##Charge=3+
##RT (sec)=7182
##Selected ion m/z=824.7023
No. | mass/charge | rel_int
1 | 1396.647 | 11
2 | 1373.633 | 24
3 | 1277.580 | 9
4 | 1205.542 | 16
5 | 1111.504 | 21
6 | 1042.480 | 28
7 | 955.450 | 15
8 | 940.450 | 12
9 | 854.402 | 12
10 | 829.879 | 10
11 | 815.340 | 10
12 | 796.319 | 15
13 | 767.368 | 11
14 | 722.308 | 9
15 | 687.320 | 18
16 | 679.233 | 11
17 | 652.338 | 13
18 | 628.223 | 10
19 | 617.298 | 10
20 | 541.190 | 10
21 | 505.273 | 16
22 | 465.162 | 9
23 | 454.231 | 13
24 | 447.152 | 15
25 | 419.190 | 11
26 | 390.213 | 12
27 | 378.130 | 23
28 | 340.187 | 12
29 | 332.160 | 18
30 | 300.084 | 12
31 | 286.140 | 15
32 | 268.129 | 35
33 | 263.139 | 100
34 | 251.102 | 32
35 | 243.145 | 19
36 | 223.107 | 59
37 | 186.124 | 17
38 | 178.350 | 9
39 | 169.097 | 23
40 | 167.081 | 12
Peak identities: 169.097 = internal-PA, 186.124 = internal-GK, 223.107 = a2, 243.145 = internal-GGK, 251.102 = b2, 263.139 = y2, 268.129 = internal-PST-H2O, 286.140 = internal-PST, 332.160 = internal-PAY, 378.130 = internal-FDD, 390.213 = internal-FGGK, 419.190 = y8-NH3++, 454.231 = internal-PSTPA, 465.162 = internal-FDDS, 505.273 = y5, 541.190 = internal-YFDD, 628.223 = b5, 652.338 = y6, 687.320 = y13++, 767.368 = y7, 796.319 = b7-H2O, 829.879 = y16++, 854.402 = y8, 955.450 = y9, 1042.480 = y10, 1111.504 = y21++, 1205.542 = y11, 1373.633 = y13
ID: SYFDDSVPSTPAYSTSDFGGKPF, confident, 99%
Theoretical neutral mass: 2471.0805 Da
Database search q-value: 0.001
Specificity: one end was not made by the enzyme
Residues the ladder does not order: S1-Y2, F3-D5, S6-V7, P8-T10, P11-A12, G19-K21, P22-F23

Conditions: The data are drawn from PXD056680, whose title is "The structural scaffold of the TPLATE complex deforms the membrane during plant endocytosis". The sample was obtained from Arabidopsis thaliana. Peptides were produced with trypsin as the protease.